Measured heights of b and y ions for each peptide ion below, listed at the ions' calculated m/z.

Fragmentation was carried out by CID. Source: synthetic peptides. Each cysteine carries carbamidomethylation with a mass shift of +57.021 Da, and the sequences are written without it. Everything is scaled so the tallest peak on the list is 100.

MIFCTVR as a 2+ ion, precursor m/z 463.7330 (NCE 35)
175.1190	2	y(1)
245.1318	28	b(2)
274.1874	2	y(2)
341.6707	13	y(5)++
375.2350	4	y(3)
392.2002	4	b(3)
398.2127	1	y(6)++
535.2657	10	y(4)
552.2309	2	b(4)
682.3341	100	y(5)
795.4182	6	y(6)

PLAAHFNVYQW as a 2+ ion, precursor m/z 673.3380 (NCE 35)
205.0972	4	y(1)
211.1441	3	b(2)
245.6423	1	b(5)++
282.1812	4	b(3)
333.1557	15	y(2)
353.2183	2	b(4)
376.1979	3	b(7)++
425.7321	10	b(8)++
490.2773	7	b(5)
496.2191	26	y(3)
497.2325	11	y(7)++
507.2638	19	b(9)++
532.7510	2	y(8)++
568.2696	4	y(9)++
571.2931	100	b(10)++
595.2875	6	y(4)
624.8116	9	y(10)++
637.3456	37	b(6)
709.3304	4	y(5)
751.3886	12	b(7)
850.4570	86	b(8)
856.3988	6	y(6)
993.4577	4	y(7)
1013.5203	66	b(9)
1064.4949	1	y(8)
1135.5320	5	y(9)
1141.5789	35	b(10)

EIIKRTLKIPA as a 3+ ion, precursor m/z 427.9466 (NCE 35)
187.1077	30	y(2)
214.6470	20	y(4)++
242.6601	2	b(4)++
243.1339	18	b(2)
300.1918	6	y(3)
320.7107	2	b(5)++
356.2180	5	b(3)
371.2345	7	b(6)++
399.7634	7	y(7)++
463.8109	13	y(8)++
484.3130	3	b(4)
491.8240	18	b(8)++
520.3530	100	y(9)++
541.3708	4	y(5)
548.3661	44	b(9)++
576.8950	4	y(10)++
596.8925	7	b(10)++
741.4617	5	b(6)
854.5458	8	b(7)
982.6407	5	b(8)

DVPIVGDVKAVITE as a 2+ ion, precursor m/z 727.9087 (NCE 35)
249.1081	6	y(2)
312.1554	1	b(3)
362.1922	4	y(3)
425.2395	4	b(4)
461.2606	2	y(4)
497.7820	4	b(10)++
524.3079	9	b(5)
532.2977	2	y(5)
547.3162	5	b(11)++
572.3346	1	y(11)++
581.3293	5	b(6)
603.8583	7	b(12)++
620.8610	100	y(12)++
654.3821	11	b(13)++
660.3926	5	y(6)
670.3952	4	y(13)++
696.3563	5	b(7)
759.4611	2	y(7)
795.4247	5	b(8)
874.4880	4	y(8)
923.5197	2	b(9)
931.5095	19	y(9)
994.5568	2	b(10)
1030.5779	7	y(10)
1093.6252	14	b(11)
1206.7092	19	b(12)
1240.7147	1	y(12)

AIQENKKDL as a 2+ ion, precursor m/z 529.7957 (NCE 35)
185.1284	14	b(2)
247.1288	10	y(2)
313.1870	12	b(3)
373.7058	2	y(6)++
375.2238	10	y(3)
406.7349	7	b(7)++
437.7351	73	y(7)++
442.2296	8	b(4)
464.2484	100	b(8)++
494.2771	19	y(8)++
503.3188	9	y(4)
556.2725	2	b(5)
617.3617	20	y(5)
684.3675	5	b(6)
746.4043	30	y(6)
812.4625	24	b(7)
874.4629	28	y(7)
927.4894	1	b(8)

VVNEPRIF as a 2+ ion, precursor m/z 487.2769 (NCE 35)
166.0863	2	y(1)
199.1441	31	b(2)
313.1870	8	b(3)
388.2085	24	y(6)++
404.7374	6	b(7)++
435.2714	2	y(3)
437.7427	6	y(7)++
442.2296	28	b(4)
532.3242	59	y(4)
661.3668	15	y(5)
695.3835	2	b(6)
775.4097	100	y(6)
808.4676	6	b(7)
874.4781	2	y(7)